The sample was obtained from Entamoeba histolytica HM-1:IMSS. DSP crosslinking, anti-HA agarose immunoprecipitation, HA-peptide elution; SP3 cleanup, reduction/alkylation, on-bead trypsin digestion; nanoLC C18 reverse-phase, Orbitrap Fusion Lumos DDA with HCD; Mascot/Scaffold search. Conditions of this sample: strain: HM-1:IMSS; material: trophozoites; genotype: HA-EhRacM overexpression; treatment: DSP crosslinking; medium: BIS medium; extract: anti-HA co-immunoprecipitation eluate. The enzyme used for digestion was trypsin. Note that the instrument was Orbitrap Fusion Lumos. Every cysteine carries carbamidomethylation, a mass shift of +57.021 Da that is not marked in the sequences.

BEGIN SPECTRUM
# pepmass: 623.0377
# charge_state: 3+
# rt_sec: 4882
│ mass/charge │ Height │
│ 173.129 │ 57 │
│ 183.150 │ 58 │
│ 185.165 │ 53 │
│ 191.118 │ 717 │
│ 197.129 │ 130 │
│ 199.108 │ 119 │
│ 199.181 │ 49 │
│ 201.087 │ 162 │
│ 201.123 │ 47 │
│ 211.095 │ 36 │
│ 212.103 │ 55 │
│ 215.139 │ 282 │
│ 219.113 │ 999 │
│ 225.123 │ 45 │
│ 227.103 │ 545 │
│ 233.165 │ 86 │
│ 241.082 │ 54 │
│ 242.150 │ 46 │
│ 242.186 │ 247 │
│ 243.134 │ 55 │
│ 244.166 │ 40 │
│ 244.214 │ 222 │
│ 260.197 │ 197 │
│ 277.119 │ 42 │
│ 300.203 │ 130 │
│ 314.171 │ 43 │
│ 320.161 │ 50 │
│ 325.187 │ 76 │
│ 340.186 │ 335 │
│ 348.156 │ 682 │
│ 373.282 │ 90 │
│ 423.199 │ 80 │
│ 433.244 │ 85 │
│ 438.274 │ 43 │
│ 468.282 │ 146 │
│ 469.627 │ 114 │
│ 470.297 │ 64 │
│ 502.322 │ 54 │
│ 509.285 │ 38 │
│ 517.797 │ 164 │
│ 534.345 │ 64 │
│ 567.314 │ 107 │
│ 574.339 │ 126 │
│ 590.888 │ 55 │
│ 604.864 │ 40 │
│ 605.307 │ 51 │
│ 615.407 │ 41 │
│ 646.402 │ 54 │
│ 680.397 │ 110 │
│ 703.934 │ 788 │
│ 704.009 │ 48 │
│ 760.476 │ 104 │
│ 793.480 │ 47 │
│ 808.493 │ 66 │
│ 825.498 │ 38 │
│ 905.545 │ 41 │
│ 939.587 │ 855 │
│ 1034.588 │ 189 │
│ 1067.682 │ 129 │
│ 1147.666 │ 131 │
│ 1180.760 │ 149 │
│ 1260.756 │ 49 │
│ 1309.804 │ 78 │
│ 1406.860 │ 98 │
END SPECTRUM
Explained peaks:
  260.20 y2
  373.28 y3
  502.32 y4
  615.41 y5
  939.59 y8
  470.30 y8(2+)
  1067.68 y9
  534.35 y9(2+)
  1180.76 y10
  590.89 y10(2+)
  1309.80 y11
  1406.86 y12
  703.93 y12(2+)
  760.48 y13(2+)
  219.11 b2
  348.16 b3
  242.19 y2-H2O
  646.40 y11-H2O(2+)
  191.12 a2
  320.16 a3
  199.11 internal PE-CO
  201.09 internal AE
  212.10 internal PN
  215.14 internal EI-CO
  225.12 internal EI-H2O
  227.10 internal PE
  243.13 internal EI
  314.17 internal AEI
  325.19 internal PNI
  340.19 internal EIP
  438.27 internal PNII
  468.28 internal PELK
  567.31 internal PNIIE
  680.40 internal PNIIEI
Candidate peptides:
1. FAEIPELKPNIIEILK (confidence 0.99)
Modified residues: none
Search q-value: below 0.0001
From protein: Coatomer subunit gamma (EHI_040700, A0A8U0WPW7)
Position in protein: 499-514
Measured neutral mass: 1866.091 Da
Residues the ladder does not order: F1-A2, P9-I11, L15-K16